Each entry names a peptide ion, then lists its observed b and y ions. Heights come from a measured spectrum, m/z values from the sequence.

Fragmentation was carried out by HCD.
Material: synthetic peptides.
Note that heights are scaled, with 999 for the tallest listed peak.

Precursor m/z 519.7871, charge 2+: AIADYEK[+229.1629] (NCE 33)
185.128	799	b2
256.166	130	b3
371.193	110	b4
376.276	699	y1
392.208	40	y4(2+)
505.318	879	y2
668.382	679	y3
783.409	619	y4
854.446	999	y5

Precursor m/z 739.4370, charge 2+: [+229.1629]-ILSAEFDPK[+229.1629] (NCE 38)
343.254	220	b1
376.276	60	y1
456.338	120	b2
473.328	999	y2
543.370	70	b3
588.355	20	y3
614.407	40	b4
735.424	20	y4
743.450	70	b5
890.518	20	b6
1005.545	200	b7
1022.536	20	y7
1135.620	20	y8

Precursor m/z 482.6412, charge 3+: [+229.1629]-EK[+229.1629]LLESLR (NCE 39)
175.119	999	y1
288.203	80	y2
358.739	280	b2(2+)
359.213	160	b1
375.235	400	y3
415.281	519	b3(2+)
471.823	519	b4(2+)
504.278	150	y4
536.344	849	b5(2+)
544.355	160	y7(2+)
579.860	500	b6(2+)
617.362	170	y5
716.471	30	b2
730.446	170	y6
829.555	20	b3
942.639	20	b4

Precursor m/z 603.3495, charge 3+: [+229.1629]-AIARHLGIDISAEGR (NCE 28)
175.119	250	y1
232.140	609	y2
301.207	80	b1
321.218	220	b4(2+)
361.183	20	y3
389.748	70	b5(2+)
414.291	70	b2
432.220	30	y4
446.290	80	b6(2+)
474.801	70	b7(2+)
485.328	50	b3
519.252	110	y5
531.343	70	b8(2+)
584.309	100	y11(2+)
588.856	999	b9(2+)
632.336	559	y6
641.430	60	b4
645.398	130	b10(2+)
688.914	250	b11(2+)
697.879	50	y13(2+)
724.433	230	b12(2+)
747.363	170	y7
754.421	100	y14(2+)
788.954	589	b13(2+)
817.465	220	b14(2+)
860.447	80	y8
917.469	390	y9
1030.553	160	y10
1167.612	130	y11

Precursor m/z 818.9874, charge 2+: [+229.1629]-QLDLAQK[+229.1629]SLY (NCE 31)
358.229	470	b1
471.313	210	b2
586.340	999	b3
628.392	519	b7(2+)
671.908	729	b8(2+)
699.424	260	b4
728.450	729	b9(2+)
739.455	240	y4
770.461	260	b5
867.514	220	y5
898.520	210	b6
938.551	260	y6
1051.635	529	y7
1166.662	240	y8
1279.746	300	y9